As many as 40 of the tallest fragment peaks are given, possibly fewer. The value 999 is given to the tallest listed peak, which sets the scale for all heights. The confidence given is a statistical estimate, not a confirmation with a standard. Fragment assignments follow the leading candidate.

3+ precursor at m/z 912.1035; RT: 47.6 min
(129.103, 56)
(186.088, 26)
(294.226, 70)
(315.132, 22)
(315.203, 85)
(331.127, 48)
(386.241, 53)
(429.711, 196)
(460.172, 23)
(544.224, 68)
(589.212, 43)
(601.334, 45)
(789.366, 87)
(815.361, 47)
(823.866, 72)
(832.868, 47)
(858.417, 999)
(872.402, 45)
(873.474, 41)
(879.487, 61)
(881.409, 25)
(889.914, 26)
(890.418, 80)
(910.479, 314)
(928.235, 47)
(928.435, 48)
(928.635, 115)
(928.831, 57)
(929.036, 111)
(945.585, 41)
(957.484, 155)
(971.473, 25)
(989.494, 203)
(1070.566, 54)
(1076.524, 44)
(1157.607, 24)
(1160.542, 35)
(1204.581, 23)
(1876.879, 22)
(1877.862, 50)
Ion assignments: y(1)-H2O 129.103, y(3) 315.203, internal-SQD 331.127, y(4) 386.241, y(8)^2 429.711, internal-SQDE 460.172, internal-PC(+57.02)SQA 544.224, y(6) 601.334, b(8) 789.366, b(16)-H2O^2 823.866, b(16)^2 832.868, y(8) 858.417, b(9)-H2O 872.402, b(9) 890.418, y(9) 957.484, b(10)-H2O 971.473, b(10) 989.494, y(10) 1070.566, b(11) 1076.524, y(11) 1157.607, b(12) 1204.581, b(18) 1876.879
Candidate: KSNSGSDLTVSQDEESLVPC(+57.02)SQAPAK (0.90)
Elemental formula: C111H184N32O46S; Precursor error: +4.5 ppm; Explained intensity: 68%; Cleavages seen: 12 of 25; Species: Homo sapiens; Order not shown by the fragments: K1-L8, D13-E15, P19-C20, S21-Q22, P24-K26

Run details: Sample organism: Homo sapiens. Experimental condition: extract: whole proteome; method: triplex SILAC (light/medium/heavy), basic reversed-phase fractionation, Q Exactive; silac mix: light DMSO, medium lenalidomide 1 uM, heavy lenalidomide 10 uM; fraction: 14. The digestion used trypsin. Method used for fragmentation: HCD.